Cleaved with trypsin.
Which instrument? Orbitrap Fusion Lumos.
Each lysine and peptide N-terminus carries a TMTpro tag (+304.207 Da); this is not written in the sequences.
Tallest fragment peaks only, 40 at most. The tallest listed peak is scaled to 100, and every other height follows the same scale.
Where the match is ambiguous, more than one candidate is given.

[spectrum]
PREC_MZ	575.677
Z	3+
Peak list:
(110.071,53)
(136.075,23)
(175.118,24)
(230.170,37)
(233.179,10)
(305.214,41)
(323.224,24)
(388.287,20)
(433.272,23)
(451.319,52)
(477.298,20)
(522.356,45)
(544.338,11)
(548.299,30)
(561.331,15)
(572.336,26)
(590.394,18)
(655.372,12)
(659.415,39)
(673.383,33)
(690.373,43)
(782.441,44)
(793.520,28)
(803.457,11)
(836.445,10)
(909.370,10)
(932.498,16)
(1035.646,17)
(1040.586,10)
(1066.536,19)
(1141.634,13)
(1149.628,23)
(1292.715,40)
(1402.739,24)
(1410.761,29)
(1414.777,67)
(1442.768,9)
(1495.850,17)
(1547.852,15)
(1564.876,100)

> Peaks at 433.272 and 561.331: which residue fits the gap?
The gap comes to 128.059. The residue that fits is glutamine (Q), residue mass 128.059.

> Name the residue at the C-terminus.
Lysine, i.e. K.

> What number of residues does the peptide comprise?
The peptide is 9 residues long.

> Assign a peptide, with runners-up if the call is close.
QQELESVRK (confidence 99%)

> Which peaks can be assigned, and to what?
m/z 305.214: tag ion
m/z 433.272: b1+
m/z 451.319: y1+
m/z 561.331: b2+
m/z 590.394: y2-NH3+
m/z 690.373: b3+
m/z 793.520: y4+
m/z 803.457: b4+
m/z 932.498: b5+
m/z 1035.646: y6+